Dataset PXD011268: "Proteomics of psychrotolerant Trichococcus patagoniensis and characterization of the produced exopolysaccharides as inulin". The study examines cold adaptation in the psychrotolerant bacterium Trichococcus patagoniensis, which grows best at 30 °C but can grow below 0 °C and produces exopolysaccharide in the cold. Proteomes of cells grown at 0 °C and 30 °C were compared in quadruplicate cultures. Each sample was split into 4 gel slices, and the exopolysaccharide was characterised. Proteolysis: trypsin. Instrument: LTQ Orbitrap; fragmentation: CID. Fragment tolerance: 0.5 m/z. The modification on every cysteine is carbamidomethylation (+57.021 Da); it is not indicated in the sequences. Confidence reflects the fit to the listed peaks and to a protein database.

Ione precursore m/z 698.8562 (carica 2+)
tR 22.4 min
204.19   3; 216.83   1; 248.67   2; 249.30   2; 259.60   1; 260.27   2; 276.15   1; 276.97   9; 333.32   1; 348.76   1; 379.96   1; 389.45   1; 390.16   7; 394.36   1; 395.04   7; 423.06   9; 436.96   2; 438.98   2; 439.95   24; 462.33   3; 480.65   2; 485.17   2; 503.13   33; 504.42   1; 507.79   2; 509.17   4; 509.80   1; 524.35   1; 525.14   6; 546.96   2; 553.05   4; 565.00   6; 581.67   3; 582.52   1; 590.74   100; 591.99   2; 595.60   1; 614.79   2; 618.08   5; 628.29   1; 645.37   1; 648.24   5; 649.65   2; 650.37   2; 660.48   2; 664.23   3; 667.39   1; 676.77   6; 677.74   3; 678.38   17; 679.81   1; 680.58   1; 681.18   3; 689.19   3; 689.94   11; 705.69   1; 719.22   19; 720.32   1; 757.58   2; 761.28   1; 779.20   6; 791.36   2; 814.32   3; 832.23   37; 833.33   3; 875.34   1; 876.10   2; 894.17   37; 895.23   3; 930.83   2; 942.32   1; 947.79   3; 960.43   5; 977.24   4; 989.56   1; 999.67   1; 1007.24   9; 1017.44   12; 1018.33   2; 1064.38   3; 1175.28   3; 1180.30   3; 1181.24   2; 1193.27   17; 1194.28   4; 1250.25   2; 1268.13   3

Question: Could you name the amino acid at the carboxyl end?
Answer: K (lysine).

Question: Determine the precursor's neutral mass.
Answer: Subtract 1.00728 from the m/z and multiply the result by 2: 1395.698 Da.

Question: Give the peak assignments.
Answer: y2+ at 204.19, y4+ at 390.16, b4+ at 436.96, y5+ at 503.13, y10++ at 509.17, b5+ at 565.00, y11++ at 590.74, y6+ at 618.08, y12++ at 648.24, b6+ at 678.38, precursor-H2O++ at 689.94, y7+ at 719.22, y7+ isotope at 720.32, b7+ at 779.20, y8-H2O+ at 814.32, y8+ at 832.23, y8+ isotope at 833.33, b8-H2O+ at 876.10, b8+ at 894.17, b8+ isotope at 895.23, y9+ at 960.43, b9+ at 1007.24, y10+ at 1017.44, y10+ isotope at 1018.33, b10+ at 1064.38, b11-H2O+ at 1175.28, y11+ at 1180.30, y11+ isotope at 1181.24, b11+ at 1193.27, b11+ isotope at 1194.28, b12+ at 1250.25

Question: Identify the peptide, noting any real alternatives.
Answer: TDYGKITDIGEGK (very strong)

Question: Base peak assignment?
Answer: m/z 590.74 = y11++; the last 11 residues (YGKITDIGEGK), charge 2+.